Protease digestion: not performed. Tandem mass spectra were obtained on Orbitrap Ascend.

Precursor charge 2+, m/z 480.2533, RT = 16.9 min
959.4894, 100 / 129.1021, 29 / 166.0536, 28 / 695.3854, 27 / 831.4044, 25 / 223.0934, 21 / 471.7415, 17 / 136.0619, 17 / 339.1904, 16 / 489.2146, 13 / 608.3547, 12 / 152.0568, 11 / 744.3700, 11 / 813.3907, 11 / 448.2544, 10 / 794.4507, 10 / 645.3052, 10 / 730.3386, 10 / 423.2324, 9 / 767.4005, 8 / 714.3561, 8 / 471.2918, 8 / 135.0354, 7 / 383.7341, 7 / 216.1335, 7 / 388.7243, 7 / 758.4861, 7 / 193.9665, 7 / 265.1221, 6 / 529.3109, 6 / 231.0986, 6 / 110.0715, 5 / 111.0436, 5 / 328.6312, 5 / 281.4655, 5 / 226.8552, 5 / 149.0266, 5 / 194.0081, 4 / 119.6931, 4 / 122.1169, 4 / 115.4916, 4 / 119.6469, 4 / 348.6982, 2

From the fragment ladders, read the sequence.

Since the precursor at m/z 480.2533 has charge 2+, its neutral mass is 958.492 Da.

y ladder (C-terminus first), start = water + proton (19.018):
y1 166.0536: +147.0358 = M(+15.99)
y2 265.1221: +99.0685 = V
y4 489.2146: +224.0925 = a gap that could be H + S
y ion 645.3052: +156.0906 = a gap that could be R, or G + V
y ion 744.3700: +99.0648 = V
y ion 831.4044: +87.0344 = S
How far from the last y ion to MH+? 128.09 = K

With a proton (1.007) as the starting point, the b ladder from the N-terminus reads:
b2 216.1335: +215.1262 = a gap that could be K + S
b ion 471.2918: +255.1583 = a gap that could be R + V
b ion 608.3547: +137.0629 = H
b ion 695.3854: +87.0307 = S
b ion 794.4507: +99.0653 = V
From: last b ion; to: whole peptide (MH+ - H2O); difference: 147.04 = M(+15.99)

Sequence with mass gaps: KSV{156.0906}HSVM(ox).

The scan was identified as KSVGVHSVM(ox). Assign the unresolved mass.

GV weighs 156.090, for the gap of 156.0906.
Whole peptide: calculated 958.491 Da, measured 958.492.

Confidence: very strong, 99%
Peak annotations: 110.07 is immonium H; 166.05 is y1; 216.13 is b2; 265.12 is y2; 339.19 is b7-H2O++; 388.72 is b8-H2O++; 423.23 is internal VHSV; 448.25 is precursor-CH4SO++; 471.29 is b5; 471.74 is precursor-NH3++; 489.21 is y4; 608.35 is b6; 645.31 is y6; 695.39 is b7; 744.37 is y7; 767.40 is y8-CH4SO; 794.45 is b8; 813.39 is y8-H2O; 831.40 is y8